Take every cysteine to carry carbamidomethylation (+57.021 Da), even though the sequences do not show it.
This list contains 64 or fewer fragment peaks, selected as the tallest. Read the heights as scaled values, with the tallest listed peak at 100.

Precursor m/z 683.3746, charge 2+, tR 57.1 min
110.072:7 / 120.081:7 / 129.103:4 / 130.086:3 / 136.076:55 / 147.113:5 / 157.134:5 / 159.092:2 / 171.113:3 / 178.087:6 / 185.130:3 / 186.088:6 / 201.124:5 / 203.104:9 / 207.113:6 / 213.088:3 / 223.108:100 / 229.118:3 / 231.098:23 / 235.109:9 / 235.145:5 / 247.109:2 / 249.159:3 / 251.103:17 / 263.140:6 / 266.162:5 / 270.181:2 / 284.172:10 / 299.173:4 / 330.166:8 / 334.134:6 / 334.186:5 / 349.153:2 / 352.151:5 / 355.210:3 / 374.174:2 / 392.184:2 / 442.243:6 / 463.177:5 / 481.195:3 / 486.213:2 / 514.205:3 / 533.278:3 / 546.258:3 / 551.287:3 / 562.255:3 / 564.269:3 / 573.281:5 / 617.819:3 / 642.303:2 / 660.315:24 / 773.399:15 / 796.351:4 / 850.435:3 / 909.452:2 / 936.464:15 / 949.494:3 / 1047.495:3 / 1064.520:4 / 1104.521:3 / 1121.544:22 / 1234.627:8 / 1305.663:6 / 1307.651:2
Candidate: GLVFVGELPYGSK (98%)
PTMs: none
Chemical formula: C65H100N14O18
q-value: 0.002
Annotated peaks:
110.072:7 none / 120.081:7 imm(F) / 129.103:4 y1-18 / 130.086:3 y1-17 / 136.076:55 imm(Y) / 147.113:5 y1 / 157.134:5 none / 159.092:2 none / 171.113:3 b2 / 178.087:6 none / 185.130:3 none / 186.088:6 none / 201.124:5 none / 203.104:9 none / 207.113:6 none / 213.088:3 none / 223.108:100 none / 229.118:3 none / 231.098:23 none / 235.109:9 none / 235.145:5 none / 247.109:2 none / 249.159:3 none / 251.103:17 none / 263.140:6 none / 266.162:5 none / 270.181:2 b3 / 284.172:10 none / 299.173:4 none / 330.166:8 none / 334.134:6 none / 334.186:5 none / 349.153:2 none / 352.151:5 none / 355.210:3 none / 374.174:2 none / 392.184:2 none / 442.243:6 none / 463.177:5 none / 481.195:3 none / 486.213:2 none / 514.205:3 none / 533.278:3 y5-18 / 546.258:3 none / 551.287:3 y5 / 562.255:3 none / 564.269:3 none / 573.281:5 none / 617.819:3 none / 642.303:2 none / 660.315:24 none / 773.399:15 none / 796.351:4 none / 850.435:3 y8 / 909.452:2 none / 936.464:15 none / 949.494:3 y9 / 1047.495:3 none / 1064.520:4 none / 1104.521:3 none / 1121.544:22 none / 1234.627:8 none / 1305.663:6 none / 1307.651:2 none
Likely also present: SYTEVYALGQYISMSAHK, charge 3, m/z 683.33; its peaks: 251.10: b2, 284.17: y2, 352.15: b3, 355.21: y3, 442.24: y4, 481.20: b4, 573.28: y5, 660.32: y6, 773.40: y7, 936.46: y8, 1064.52: y9, 1121.54: y10, 1234.63: y11, 1305.66: y12

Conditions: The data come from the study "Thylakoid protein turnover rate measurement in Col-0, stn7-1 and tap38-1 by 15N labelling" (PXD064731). The sample analysed here came from Arabidopsis thaliana. Experimental condition: strain: Col-0; genotype: wild type; treatment: 15N metabolic labelling. The peptides result from digestion with trypsin. Which instrument and fragmentation? Orbitrap Exploris 240 and HCD.